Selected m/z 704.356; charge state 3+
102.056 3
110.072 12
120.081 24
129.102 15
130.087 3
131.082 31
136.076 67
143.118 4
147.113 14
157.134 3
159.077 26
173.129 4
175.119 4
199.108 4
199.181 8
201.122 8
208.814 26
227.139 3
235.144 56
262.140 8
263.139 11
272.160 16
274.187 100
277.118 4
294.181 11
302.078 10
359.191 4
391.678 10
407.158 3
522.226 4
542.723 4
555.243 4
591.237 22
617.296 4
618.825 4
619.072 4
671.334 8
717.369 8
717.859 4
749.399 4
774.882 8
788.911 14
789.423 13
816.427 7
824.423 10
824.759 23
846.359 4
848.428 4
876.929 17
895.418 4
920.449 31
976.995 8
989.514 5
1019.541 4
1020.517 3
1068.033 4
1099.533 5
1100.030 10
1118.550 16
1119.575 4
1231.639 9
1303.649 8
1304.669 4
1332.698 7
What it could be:
- SALSGFDTTIEEDEKLLDK (90%)
Mods: none; Chemical formula: C91H147N21O36; Share of listed intensity explained: 33%; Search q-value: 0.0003; Neutral mass: 2110.046 Da; Stretches of unproven order: S1-A2, E12-L17
Peak identities:
y1	147.113
y2	262.140
y8	989.514
y9	1118.550
y10	1231.639
y11	1332.698
y12(2+)	717.369
y13(2+)	774.882
y14(2+)	848.428
y15(2+)	876.929
y16(2+)	920.449
y17(2+)	976.995
b2	159.077
b3	272.160
b4	359.191
y1-H2O	129.102
y1-NH3	130.087
a2	131.082
internal-SGFD	407.158
imm. E	102.056
imm. F	120.081

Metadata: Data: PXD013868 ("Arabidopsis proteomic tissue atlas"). Species of origin: Arabidopsis thaliana. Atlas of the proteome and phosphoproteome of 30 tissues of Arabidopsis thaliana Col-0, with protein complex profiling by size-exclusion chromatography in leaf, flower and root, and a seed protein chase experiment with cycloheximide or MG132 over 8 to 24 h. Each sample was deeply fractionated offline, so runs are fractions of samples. Sample conditions: strain: Columbia-0; genotype: wild type. The protease here was trypsin. Instrument: Q Exactive HF; fragmentation: HCD.